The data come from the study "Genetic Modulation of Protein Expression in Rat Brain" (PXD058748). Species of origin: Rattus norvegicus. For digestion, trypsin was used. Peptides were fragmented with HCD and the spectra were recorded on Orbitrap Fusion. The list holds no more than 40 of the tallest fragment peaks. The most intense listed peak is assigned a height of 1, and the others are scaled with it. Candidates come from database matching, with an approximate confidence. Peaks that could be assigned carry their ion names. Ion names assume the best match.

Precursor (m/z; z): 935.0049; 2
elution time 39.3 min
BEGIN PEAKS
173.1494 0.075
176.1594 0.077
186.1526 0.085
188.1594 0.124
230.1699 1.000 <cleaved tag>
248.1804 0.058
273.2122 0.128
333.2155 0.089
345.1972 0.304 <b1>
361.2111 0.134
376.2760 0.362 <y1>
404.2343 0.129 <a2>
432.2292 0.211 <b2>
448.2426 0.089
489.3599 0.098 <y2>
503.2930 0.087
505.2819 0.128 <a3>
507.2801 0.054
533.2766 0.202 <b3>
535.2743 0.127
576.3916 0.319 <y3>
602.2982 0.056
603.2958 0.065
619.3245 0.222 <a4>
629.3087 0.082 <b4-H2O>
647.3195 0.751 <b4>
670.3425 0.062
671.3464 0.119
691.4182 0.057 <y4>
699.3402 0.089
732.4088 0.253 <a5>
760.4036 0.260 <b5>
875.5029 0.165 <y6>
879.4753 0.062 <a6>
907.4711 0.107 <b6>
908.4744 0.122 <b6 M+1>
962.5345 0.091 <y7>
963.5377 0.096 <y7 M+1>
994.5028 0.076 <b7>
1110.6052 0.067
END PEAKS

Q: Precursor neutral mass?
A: The expression (m/z − 1.00728) × 2 evaluates to 1867.995 Da.

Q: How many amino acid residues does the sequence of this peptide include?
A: A total of 13 residues.

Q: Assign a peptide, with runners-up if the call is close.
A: [TMT6plex]-DSTNIFSPSDSLK[TMT6plex] - 0.99